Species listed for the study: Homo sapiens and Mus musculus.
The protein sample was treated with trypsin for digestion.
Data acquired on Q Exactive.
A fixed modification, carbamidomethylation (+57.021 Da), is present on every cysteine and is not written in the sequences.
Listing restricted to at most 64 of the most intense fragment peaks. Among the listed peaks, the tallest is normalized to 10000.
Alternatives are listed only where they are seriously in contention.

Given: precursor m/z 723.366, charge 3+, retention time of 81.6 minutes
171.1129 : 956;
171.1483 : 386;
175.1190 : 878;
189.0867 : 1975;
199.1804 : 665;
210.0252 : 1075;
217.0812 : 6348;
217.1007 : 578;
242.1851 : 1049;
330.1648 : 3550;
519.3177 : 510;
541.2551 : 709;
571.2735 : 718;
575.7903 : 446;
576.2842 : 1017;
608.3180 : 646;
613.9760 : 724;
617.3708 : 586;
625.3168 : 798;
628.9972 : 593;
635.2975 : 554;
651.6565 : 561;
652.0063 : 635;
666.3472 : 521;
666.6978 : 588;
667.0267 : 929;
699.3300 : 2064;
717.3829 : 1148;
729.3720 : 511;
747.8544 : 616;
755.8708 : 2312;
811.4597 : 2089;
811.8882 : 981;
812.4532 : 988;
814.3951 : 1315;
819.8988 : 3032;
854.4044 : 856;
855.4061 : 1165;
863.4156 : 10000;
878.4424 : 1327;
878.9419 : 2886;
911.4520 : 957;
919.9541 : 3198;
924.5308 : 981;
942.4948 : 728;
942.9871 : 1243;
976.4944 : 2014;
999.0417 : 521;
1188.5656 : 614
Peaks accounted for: 175.1190 y1; 189.0867 a2; 217.0812 b2; 330.1648 b3; 571.2735 y9(2+); 635.2975 y10(2+); 699.3300 y11(2+); 729.3720 y6-NH3; 755.8708 y12(2+); 854.4044 y14-H2O(2+); 863.4156 y14(2+); 911.4520 y15-NH3(2+); 919.9541 y15(2+); 976.4944 y16(2+)
Candidates:
  SELLSQLQQHEEESRAQR (probable, 90%)
Chemical formula: C88H146N30O34
Calculated mass: 2167.0618 Da
Explained intensity: 52%
Bond coverage: 8 of 17
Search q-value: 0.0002
Protein match: Small ribosomal subunit protein mS31 (MRPS31, Q92665)
Protein positions: 175-192
Organism: Homo sapiens
Neutral mass: 2167.076 Da
Residues the ladder does not order: S1-E2, S5-Q6, H10-Q17